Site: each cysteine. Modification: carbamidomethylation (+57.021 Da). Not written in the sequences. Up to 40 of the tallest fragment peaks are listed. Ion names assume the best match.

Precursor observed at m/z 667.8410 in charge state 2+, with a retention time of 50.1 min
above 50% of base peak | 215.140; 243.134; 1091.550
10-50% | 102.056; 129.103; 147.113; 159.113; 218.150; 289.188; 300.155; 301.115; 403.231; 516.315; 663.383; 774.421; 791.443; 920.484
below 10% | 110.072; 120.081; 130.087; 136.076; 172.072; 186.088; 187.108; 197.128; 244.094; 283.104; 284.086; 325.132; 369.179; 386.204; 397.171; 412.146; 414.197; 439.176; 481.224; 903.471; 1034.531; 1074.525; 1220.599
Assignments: 147.113 [y1 +K], 187.108 [b2 +SV], 1074.525 [b9], 129.103 [y1-H2O], 130.087 [y1-NH3], 159.113 [a2], 102.056 [Imm-E], 120.081 [Imm-F], 136.076 [Imm-Y]
Peptide call: SVETYALFYNK (confidence 0.60); alternatively DNALFPSGTANVK at M+1 (confidence 0.15)

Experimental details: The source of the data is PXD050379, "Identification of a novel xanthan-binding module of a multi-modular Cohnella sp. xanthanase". organism=Cohnella sp. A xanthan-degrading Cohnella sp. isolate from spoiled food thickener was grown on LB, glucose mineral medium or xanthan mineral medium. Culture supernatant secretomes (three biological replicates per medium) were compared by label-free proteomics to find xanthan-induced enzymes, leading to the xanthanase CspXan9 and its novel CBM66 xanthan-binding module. Sample conditions: strain: 56 VKM B-36720; genome: JAZDQE000000000; material: culture supernatant (secretome); extract: in-gel tryptic digest. Digest: trypsin. Instrument: Q Exactive HF; fragmentation: HCD.